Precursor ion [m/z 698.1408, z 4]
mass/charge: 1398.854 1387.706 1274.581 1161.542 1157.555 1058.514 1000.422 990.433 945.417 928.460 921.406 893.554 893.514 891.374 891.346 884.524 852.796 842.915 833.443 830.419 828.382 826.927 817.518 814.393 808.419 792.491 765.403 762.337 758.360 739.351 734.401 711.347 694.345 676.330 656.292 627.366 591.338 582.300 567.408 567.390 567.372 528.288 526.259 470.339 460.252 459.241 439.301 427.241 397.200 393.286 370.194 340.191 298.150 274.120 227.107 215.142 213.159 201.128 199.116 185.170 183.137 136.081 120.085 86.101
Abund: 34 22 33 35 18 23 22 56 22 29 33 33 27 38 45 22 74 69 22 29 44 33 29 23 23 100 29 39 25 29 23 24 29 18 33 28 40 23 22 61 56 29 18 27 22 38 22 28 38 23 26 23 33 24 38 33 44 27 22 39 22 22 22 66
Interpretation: VLVDSLVEDDRTLQSLLTPQPPLLK
Confidence: strong
Modified residues: none
Formula: C125H213N31O40
Monoisotopic mass: 2788.5586 Da
Cleavages seen: 6 of 24
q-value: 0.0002
Protein match: Nuclear pore complex protein Nup205 (NUP205, Q92621)
Location: 1524-1548
Neutral mass: 2788.534 Da
Residues whose order the peaks leave open: V1-L2, V3-L6, V7-L17, P19-Q20, P22-K25
Labelled peaks: [(213.159, "b2"), (470.339, "y4"), (567.390, "y5"), (627.366, "b6"), (792.491, "y7"), (826.927, "b15-H2O²⁺"), (893.554, "y8")]

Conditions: Taxonomy: Homo sapiens. The sample: strain: 201B7 induced pluripotent stem cell line (passage 32); material: cell lysate tryptic digest. Enzymatic digestion was performed using trypsin. Measurements were performed with TripleTOF 5600 as the instrument.